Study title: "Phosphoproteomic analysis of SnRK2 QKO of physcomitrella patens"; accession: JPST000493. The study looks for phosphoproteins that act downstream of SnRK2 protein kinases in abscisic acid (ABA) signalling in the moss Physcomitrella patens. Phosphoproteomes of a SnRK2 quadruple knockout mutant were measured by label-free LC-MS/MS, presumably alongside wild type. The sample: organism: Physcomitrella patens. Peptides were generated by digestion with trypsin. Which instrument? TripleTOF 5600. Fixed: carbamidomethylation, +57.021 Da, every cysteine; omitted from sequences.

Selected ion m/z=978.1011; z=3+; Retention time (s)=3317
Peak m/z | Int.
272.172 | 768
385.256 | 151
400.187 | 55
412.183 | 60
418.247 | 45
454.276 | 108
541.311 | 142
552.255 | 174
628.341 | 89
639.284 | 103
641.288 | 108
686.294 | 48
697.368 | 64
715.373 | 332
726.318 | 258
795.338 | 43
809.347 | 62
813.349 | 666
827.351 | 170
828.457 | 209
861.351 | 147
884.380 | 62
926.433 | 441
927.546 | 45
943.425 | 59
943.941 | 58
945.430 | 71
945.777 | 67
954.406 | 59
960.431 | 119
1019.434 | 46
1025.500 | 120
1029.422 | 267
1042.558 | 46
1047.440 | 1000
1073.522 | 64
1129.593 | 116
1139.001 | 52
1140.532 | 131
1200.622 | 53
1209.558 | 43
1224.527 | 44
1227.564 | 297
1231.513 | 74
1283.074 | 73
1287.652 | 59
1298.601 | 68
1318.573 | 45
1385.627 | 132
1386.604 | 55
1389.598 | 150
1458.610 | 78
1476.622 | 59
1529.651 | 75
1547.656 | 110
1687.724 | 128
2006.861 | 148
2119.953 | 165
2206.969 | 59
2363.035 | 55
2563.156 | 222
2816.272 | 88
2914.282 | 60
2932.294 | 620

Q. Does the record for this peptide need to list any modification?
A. Yes. To be listed: phosphorylation on S28.

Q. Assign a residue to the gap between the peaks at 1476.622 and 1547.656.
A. Gap 71.034: alanine (A), residue mass 71.037.

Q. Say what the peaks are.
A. y2 +PR = 272.172, y3 +L = 385.256, y4 +S[Phospho] = 552.255, y5 +S = 639.284, y6 +S = 726.318, y7 +S = 813.349, y8 +L = 926.433, y9 +V = 1025.500, y10 +D = 1140.532, y11 +S = 1227.564, y12 +A = 1298.601, y13 +S = 1385.627, y19++ = 943.425, b5 = 400.187, b8 +GPS = 641.288, b10 +GE = 827.351, b11 +G = 884.380, b12 +Y = 1047.440, b14 +PS = 1231.513, b15 +S = 1318.573, b16 +A = 1389.598, b17 +S = 1476.622, b18 +A = 1547.656, b23 = 2006.861, b24 +L = 2119.953, b25 +S = 2206.969, y4-H3PO4 = 454.276, y5-H3PO4 = 541.311, y6-H3PO4 = 628.341, y7-H3PO4 = 715.373, y7-H2O = 795.338, y8-H3PO4 = 828.457, y10-H3PO4 = 1042.558, y11-H3PO4 = 1129.593, y11-H2O = 1209.558, y12-H3PO4 = 1200.622, y13-H3PO4 = 1287.652, b10-H2O = 809.347, b12-H2O = 1029.422, b17-H2O = 1458.610, b18-H2O = 1529.651, b20-H2O = 1687.724, b27-H2O = 2363.035, b29-H3PO4 = 2563.156, prec-H3PO4+++ = 945.430, prec = 2932.294

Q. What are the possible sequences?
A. VGAGDGPSGEGYPSSASASASDVLSSSS[Phospho]LPR
Reliability: 98%